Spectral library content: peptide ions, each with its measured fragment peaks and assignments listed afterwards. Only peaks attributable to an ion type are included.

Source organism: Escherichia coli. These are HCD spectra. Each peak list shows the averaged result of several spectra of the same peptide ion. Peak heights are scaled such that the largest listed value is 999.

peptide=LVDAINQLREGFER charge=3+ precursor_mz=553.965
120.082 <38> imm. F
175.120 <111> y(1)
185.166 <435> a(2)
213.161 <98> b(2)
215.104 <10> int. VD
300.157 <17> int. DAI
328.189 <36> b(3)
508.255 <36> y(4)
517.776 <12> y(8)²⁺
566.285 <15> y(9)-NH3²⁺
574.797 <75> y(9)²⁺
631.339 <86> y(10)²⁺
637.297 <21> y(5)
658.347 <11> y(11)-NH3²⁺
666.858 <310> y(11)²⁺
715.366 <25> y(12)-H2O²⁺
715.860 <56> y(12)-NH3²⁺
724.372 <999> y(12)²⁺
765.394 <17> y(13)-NH3²⁺
773.906 <176> y(13)²⁺
776.372 <22> y(6)-NH3
889.456 <23> y(7)-NH3
1017.517 <15> y(8)-NH3
1131.561 <37> y(9)-NH3
Reliability: very high

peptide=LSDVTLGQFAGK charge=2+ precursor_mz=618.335
120.080 <77> imm. F
129.100 <223> y(1)-H2O
130.085 <97> y(1)-NH3
143.116 <651> int. LG-CO
147.111 <241> y(1)
171.111 <186> int. LG
173.126 <249> a(2)
183.111 <130> b(2)-H2O
187.105 <203> y(2)-NH3
197.127 <79> int. TL-H2O
201.121 <297> b(2)
204.132 <217> y(2)
215.137 <84> int. TL
275.169 <173> y(3)
298.137 <385> b(3)-H2O
316.147 <677> b(3)
404.227 <121> y(4)-H2O
422.235 <210> y(4)
498.252 <156> b(5)-H2O
607.313 <680> y(6)
720.395 <406> y(7)
821.441 <999> y(8)
920.508 <221> y(9)
961.491 <134> b(9)
1035.537 <297> y(10)
1122.561 <253> y(11)
Reliability: very high

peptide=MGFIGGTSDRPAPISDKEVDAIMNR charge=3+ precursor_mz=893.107
120.079 <389> imm. F
175.118 <86> y(1)
189.066 <171> b(2)
289.159 <61> y(2)
336.134 <507> b(3)
604.316 <268> y(5)
719.344 <157> y(6)
720.357 <75> y(6) iso1
744.366 <75> b(15)²⁺
818.411 <188> y(7)
830.419 <57> y(23)³⁺
906.460 <162> y(16)²⁺
930.452 <80> b(18)²⁺
947.454 <267> y(8)
1037.488 <70> b(20)²⁺
1058.011 <85> y(19)²⁺
1075.545 <111> y(9)
1086.521 <159> y(20)²⁺
1106.039 <107> y(21)-H2O²⁺
1106.525 <227> y(21)-NH3²⁺
1115.036 <999> y(21)²⁺
1171.583 <269> y(22)²⁺
1190.555 <105> b(12)
1273.635 <112> y(24)²⁺
1277.610 <99> y(11)
1278.630 <66> y(11) iso1
Reliability: very high